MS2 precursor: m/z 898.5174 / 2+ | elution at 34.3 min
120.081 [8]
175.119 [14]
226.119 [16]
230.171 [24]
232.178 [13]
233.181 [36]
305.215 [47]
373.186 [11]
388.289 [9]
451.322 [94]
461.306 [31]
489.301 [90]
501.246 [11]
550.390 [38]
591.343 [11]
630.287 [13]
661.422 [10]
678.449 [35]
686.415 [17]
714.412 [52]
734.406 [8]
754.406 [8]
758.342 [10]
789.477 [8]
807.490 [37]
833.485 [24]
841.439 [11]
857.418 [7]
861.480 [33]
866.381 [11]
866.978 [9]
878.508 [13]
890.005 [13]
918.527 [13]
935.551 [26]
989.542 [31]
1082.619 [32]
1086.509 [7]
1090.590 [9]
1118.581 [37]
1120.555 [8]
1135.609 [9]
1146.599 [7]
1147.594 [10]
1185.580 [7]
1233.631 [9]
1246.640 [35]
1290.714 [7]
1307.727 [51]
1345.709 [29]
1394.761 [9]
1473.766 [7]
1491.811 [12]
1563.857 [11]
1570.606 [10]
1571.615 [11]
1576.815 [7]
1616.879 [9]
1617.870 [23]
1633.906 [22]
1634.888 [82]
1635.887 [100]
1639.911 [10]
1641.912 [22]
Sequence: (tmtpro)-PSPQFQEQVK(tmtpro), probability 0.99
Molecular formula: C69[13C]14H132N16[15N]4O23; Monoisotopic mass: 1795.0125 Da; Share of listed intensity explained: 60%; Bond coverage: 8 of 9; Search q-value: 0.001; Organism: Homo sapiens; Measured neutral mass: 1795.020 Da
What each peak is:
451.32  y1
550.39  y2
678.45  y3
807.49  y4
935.55  y5
1082.62  y6
1307.73  y8
1394.76  y9
489.30  b2
714.41  b4
861.48  b5
989.54  b6
1118.58  b7
1246.64  b8
1345.71  b9
661.42  y3-17
789.48  y4-18
918.53  y5-17
1290.71  y8-17
461.31  a2
686.42  a4
833.49  a5
1090.59  a7
890.01  p-17^2
226.12  internal PQ
373.19  internal PQF
501.25  internal PQFQ
630.29  internal PQFQE
120.08  imm(F)
305.22  cleaved tag

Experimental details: Sample species: Homo sapiens. Enzyme used for proteolysis: trypsin. Which fragmentation method? HCD.